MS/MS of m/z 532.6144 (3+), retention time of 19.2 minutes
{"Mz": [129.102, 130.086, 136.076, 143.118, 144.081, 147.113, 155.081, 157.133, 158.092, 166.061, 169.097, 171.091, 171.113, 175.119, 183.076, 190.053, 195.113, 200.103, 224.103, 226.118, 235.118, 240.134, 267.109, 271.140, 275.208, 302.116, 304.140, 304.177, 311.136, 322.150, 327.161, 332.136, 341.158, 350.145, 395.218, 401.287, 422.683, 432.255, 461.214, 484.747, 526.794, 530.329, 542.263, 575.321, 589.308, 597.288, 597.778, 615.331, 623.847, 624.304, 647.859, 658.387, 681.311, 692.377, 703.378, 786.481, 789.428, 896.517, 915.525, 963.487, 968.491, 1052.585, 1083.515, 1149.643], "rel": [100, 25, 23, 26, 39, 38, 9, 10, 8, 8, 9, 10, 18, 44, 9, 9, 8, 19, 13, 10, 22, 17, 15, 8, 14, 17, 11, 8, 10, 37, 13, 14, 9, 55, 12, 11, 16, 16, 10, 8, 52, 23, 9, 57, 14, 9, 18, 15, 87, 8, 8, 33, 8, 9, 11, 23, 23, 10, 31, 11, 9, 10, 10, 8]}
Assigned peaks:
- 175.119: y1
- 401.287: y3
- 530.329: y4
- 658.387: y5
- 786.481: y6
- 915.525: y7
- 1052.585: y8
- 526.794: y8^2
- 1149.643: y9
- 575.321: y9^2
- 623.847: y10^2
- 692.377: y11^2
- 350.145: b3
- 224.103: b4^2
- 681.311: b6
- 341.158: b6^2
- 158.092: y1-17
- 615.331: y10-17^2
- 332.136: b3-18
- 461.214: b8-17^2
- 322.150: a3
- 195.113: int PP
- 235.118: int HP
- 267.109: int HE
- 589.308: int PPHEK
Potential peptides:
#1 [-17.0265]-QTHPPHEKQELLR (very high)
Mods: cyclisation to pyroglutamate on the N-terminus
Error: -0.1 ppm
Intensity explained: 49%
Bonds covered: 10 of 12
Species: Homo sapiens

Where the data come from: Sample species: Homo sapiens. Conditions of this sample: clinical group: histologically normal; time: fetal; material: heart; extract: basic reversed-phase peptide fractionation; method: basic reversed-phase fractionation, LTQ Orbitrap Elite; fraction: 08. The enzyme used for digestion was trypsin. Fragmentation mode: HCD.